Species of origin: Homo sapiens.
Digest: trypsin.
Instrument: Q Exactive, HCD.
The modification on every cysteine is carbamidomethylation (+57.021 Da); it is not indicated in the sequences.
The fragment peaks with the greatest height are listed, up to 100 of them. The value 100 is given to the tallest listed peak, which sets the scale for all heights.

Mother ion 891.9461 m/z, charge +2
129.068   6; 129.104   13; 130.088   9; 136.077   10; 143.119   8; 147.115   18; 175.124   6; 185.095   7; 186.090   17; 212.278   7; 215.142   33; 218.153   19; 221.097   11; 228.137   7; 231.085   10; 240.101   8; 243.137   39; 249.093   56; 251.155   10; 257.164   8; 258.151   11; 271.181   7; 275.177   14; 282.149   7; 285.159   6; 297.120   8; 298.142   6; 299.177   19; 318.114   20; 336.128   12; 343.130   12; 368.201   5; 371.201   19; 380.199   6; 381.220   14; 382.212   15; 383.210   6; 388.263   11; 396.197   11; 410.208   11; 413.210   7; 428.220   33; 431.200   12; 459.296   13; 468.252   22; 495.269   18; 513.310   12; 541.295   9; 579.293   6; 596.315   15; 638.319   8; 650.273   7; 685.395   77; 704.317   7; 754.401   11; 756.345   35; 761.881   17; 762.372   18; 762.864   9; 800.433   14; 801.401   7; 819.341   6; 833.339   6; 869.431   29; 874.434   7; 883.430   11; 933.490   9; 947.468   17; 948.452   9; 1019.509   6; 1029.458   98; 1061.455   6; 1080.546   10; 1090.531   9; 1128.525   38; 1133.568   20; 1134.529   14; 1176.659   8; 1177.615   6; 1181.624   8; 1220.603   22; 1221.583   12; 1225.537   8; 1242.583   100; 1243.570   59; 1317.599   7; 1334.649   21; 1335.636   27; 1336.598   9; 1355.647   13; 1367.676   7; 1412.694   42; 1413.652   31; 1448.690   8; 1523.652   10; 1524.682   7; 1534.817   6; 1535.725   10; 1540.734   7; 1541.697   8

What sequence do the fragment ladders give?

A precursor at m/z 891.9461 with charge 2+ means a neutral mass of 1781.878 Da.

Take water plus a proton (19.018) as the start and read the y series from the C-terminus:
y1 147.115: +128.097 = K
y2 218.153: +71.038 = A
y3 381.220: +163.067 = Y
y4 468.252: +87.032 = S
y5 596.315: +128.063 = Q
y6 756.345: +160.030 = C(+57.02)
y7 869.431: +113.086 = L/I
y8 1029.458: +160.027 = C(+57.02)
y9 1128.525: +99.067 = V
y10 1242.583: +114.058 = N
y12 1412.694: +170.111 = tentatively A + V, or G + L/I, order unknown
y13 1540.734: +128.040 = Q
Last y ion to whole peptide (MH+): 242.15 = tentatively K + N, order unknown

b ions in order from the N-terminus, measured from a proton (1.007):
b2 243.137: +242.130 = tentatively E + L/I, or K + N, order unknown
b3 371.201: +128.064 = Q
b4 428.220: +57.019 = G
b5 541.295: +113.075 = L/I
b7 754.401: +213.106 = tentatively G + R, or N + V, order unknown

Partial sequence: (242.130 Da)QGLNVCLCQSYAK. Read L as L or I.

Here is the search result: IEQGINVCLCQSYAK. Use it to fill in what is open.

The gap of 242.130 is IE, calculated 242.127.
Total: 1781.844 Da calculated, 1781.878 Da from the precursor.

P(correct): 99%
Peak annotations: 129.10 y1-H2O, 130.09 y1-NH3, 136.08 immonium Y, 147.12 y1, 215.14 a2, 218.15 y2, 243.14 b2, 285.16 int(GIN), 299.18 int(QGI), 371.20 b3, 381.22 y3, 410.21 b4-H2O, 428.22 b4, 468.25 y4, 513.31 a5, 541.30 b5, 579.29 y5-NH3, 596.32 y5, 638.32 b6-NH3, 754.40 b7, 756.35 y6, 761.88 y13-H2O++, 762.37 y13-NH3++, 869.43 y7, 883.43 precursor-NH3++, 1029.46 y8, 1128.53 y9, 1225.54 y10-NH3, 1242.58 y10, 1355.65 y11, 1412.69 y12, 1540.73 y13